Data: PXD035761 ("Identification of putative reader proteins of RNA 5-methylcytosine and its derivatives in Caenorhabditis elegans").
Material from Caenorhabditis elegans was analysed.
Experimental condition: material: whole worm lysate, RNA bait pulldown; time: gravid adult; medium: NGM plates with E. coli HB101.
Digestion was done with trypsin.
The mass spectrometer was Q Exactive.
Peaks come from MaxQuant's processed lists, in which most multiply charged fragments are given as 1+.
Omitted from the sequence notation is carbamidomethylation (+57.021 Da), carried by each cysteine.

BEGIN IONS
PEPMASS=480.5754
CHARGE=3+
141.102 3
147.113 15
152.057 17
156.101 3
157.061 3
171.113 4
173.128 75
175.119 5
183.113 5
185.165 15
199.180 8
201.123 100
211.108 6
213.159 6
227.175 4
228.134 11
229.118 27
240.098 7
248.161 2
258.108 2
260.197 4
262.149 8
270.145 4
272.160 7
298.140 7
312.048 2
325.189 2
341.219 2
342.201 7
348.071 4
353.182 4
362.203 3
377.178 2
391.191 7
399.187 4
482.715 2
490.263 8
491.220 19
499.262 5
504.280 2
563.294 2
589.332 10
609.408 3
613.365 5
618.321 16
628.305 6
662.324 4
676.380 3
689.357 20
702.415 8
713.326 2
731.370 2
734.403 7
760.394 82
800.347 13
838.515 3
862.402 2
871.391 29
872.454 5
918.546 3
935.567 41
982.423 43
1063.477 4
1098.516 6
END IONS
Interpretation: DLLVQAGDEHNTK 99%
Mods: none | Formula: C60H98N18O23 | Monoisotopic mass: 1438.7052 Da | Error: -0.6 ppm | Backbone bonds with an ion: 9 of 12 | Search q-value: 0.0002 | Protein: Pre-rRNA-processing protein pro-1 (pro-1, Q22006) | Residues: 269-281 | Neutral mass: 1438.704 Da | Stretches of unproven order: D1-L2, V4-Q5, G7-D8
Interpreted peaks: y1 147.11 | a2 201.12 | b2-H2O 211.11 | b2 229.12 | y2 248.16 | internal LVQ 341.22 | b3 342.20 | y3 362.20 | y9-H2O 2+ 491.22 | y4 499.26 | y5 628.31 | y7 800.35 | y8 871.39 | y9-NH3 982.42 | y10 1098.52